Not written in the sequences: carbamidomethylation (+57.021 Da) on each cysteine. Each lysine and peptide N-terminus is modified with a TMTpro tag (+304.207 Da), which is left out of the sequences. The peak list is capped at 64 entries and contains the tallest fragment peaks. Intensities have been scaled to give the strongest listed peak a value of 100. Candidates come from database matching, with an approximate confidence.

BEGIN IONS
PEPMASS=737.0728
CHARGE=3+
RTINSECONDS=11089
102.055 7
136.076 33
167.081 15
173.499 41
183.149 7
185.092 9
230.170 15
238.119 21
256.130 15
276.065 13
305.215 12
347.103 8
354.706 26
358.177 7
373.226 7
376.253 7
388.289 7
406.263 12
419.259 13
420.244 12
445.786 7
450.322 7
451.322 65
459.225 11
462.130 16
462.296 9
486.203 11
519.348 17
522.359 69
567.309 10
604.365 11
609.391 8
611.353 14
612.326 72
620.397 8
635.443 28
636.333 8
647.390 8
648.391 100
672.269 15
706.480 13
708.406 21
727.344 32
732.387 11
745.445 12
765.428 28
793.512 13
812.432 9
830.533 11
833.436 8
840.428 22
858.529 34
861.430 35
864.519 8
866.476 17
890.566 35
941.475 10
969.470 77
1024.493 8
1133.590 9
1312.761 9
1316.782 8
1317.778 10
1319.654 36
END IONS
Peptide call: TLEPICDADPSALAK
Conf.: very strong, 99%
Other possibilities: none close
Calculated monoisotopic mass: 2208.1957 Da; Error: +0.4 ppm; Bonds covered: 12 of 14; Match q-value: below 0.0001; Source protein: RNA-binding protein 26 (Rbm26, Q6NZN0); Residues: 20-34; Protein's organism: Mus musculus; Precursor neutral mass: 2208.197 Da
Fragment ions: 451.322 -> y1, 522.359 -> y2, 635.443 -> y3, 706.480 -> y4, 793.512 -> y5, 890.566 -> y6, 445.786 -> y6(2+), 406.263 -> b1, 519.348 -> b2, 648.391 -> b3, 745.445 -> b4, 858.529 -> b5, 1133.590 -> b7, 1319.654 -> b9, 620.397 -> a3, 830.533 -> a5, 238.119 -> internal PSA-H2O, 256.130 -> internal PSA, 347.103 -> internal CDA, 462.130 -> internal CDAD, 486.203 -> internal PICD, 672.269 -> internal PICDAD, 102.055 -> imm(E), 305.215 -> intact tag

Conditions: The material is from Mus musculus. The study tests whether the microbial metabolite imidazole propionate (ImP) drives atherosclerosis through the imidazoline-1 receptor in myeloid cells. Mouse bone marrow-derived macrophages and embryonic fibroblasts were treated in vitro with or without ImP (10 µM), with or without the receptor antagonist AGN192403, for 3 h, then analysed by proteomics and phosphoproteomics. The proteins underwent trypsin digestion. Tandem mass spectra were obtained on Orbitrap Fusion by means of HCD fragmentation.